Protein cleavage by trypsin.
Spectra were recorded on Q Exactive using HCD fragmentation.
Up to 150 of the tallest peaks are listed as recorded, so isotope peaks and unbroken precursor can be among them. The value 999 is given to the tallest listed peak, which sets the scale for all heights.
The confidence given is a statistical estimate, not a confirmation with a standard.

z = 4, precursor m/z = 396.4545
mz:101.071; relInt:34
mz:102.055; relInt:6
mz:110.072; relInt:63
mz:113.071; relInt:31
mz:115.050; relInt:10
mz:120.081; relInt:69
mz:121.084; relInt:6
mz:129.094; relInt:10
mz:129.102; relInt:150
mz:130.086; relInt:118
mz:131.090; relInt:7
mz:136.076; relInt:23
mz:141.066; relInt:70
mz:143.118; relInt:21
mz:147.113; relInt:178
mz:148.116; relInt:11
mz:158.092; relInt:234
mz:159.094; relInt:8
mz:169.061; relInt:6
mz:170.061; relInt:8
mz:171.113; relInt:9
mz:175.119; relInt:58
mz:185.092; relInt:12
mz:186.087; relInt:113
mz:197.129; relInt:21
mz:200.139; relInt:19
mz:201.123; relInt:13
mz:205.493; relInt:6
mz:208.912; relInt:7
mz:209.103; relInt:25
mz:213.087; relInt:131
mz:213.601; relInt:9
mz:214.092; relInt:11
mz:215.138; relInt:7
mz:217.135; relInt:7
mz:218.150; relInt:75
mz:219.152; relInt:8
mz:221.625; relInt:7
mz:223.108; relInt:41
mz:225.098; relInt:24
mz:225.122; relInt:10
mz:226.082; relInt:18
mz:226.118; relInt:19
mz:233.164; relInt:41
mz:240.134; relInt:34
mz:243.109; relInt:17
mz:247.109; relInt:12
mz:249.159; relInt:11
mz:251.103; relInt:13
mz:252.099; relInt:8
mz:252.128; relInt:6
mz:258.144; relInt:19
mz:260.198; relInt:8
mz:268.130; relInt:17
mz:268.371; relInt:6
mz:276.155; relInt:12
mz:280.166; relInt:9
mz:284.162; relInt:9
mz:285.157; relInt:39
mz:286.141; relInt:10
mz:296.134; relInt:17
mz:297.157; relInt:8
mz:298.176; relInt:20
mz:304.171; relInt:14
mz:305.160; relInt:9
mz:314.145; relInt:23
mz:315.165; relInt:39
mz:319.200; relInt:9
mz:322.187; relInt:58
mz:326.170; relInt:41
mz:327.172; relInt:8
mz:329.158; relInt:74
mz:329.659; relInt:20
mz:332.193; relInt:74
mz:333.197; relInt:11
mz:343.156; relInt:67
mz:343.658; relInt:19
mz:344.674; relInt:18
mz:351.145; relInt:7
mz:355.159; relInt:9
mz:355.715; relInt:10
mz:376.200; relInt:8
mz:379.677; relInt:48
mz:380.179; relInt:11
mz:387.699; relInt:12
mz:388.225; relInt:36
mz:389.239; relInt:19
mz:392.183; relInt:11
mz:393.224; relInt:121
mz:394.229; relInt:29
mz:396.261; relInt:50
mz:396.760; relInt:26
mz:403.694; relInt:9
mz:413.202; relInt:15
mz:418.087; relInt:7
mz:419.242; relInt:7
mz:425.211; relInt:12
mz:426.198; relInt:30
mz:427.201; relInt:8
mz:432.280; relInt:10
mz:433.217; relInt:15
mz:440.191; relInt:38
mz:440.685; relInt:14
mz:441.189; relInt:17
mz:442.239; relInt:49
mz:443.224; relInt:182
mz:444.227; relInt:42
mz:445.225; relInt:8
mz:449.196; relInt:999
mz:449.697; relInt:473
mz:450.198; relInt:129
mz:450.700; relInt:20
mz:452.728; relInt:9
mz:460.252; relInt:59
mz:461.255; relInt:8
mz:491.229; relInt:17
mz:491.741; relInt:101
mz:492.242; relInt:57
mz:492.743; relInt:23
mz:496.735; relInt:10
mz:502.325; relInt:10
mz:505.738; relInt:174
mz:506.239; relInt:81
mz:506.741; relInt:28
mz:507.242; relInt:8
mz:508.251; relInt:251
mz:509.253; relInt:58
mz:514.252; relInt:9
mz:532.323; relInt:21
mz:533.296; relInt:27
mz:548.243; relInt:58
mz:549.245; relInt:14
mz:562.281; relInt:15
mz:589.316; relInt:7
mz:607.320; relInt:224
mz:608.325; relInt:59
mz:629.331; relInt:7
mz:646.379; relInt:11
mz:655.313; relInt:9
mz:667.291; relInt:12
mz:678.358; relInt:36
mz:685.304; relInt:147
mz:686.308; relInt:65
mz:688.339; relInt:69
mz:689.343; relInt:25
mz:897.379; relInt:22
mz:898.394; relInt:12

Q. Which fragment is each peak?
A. 147.113 [y1]; 218.150 [y2]; 332.193 [y3]; 460.252 [y4]; 433.217 [b3]; 548.243 [b4]; 685.304 [b5]; 343.156 [b5 2+]; 897.379 [b7]; 449.196 [b7 2+]; 505.738 [b8 2+]; 562.281 [b9 2+]; 129.102 [y1-H2O]; 130.086 [y1-NH3]; 200.139 [y2-H2O]; 201.123 [y2-NH3]; 315.165 [y3-NH3]; 442.239 [y4-H2O]; 443.224 [y4-NH3]; 667.291 [b5-H2O]; 440.191 [b7-H2O 2+]; 440.685 [b7-NH3 2+]; 496.735 [b8-H2O 2+]; 158.092 [internal NA-CO]; 185.092 [internal PD-CO]; 186.087 [internal NA]; 213.087 [internal PD]; 243.109 [internal QN]; 314.145 [internal QNA]; 326.170 [internal PDL]; 101.071 [Imm-Q]; 102.055 [Imm-E]; 110.072 [Imm-H]; 120.081 [Imm-F]; 121.084 [Imm-F iso1]; 131.090 [y1-NH3 iso1]; 148.116 [y1 iso1]; 159.094 [internal NA-CO iso1]; 214.092 [internal PD iso1]; 219.152 [y2 iso1]; 327.172 [internal PDL iso1]; 333.197 [y3 iso1]; 343.658 [b5 2+ iso1]; 444.227 [y4-NH3 iso1]; 449.697 [b7 2+ iso1]; 450.198 [b7 2+ iso2]; 450.700 [b7 2+ iso3]; 461.255 [y4 iso1]; 506.239 [b8 2+ iso1]; 506.741 [b8 2+ iso2]; 507.242 [b8 2+ iso3]; 549.245 [b4 iso1]; 686.308 [b5 iso1]

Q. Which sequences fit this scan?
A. FREDHPDLIQNAK (confidence 0.99)

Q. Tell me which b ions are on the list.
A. b3, b4, b5, b7, b8 and b9.

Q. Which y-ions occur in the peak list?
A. y1, y2, y3 and y4.

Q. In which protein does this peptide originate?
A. Nucleolar transcription factor 1 (Ubtf, P25976), residues 179 to 191.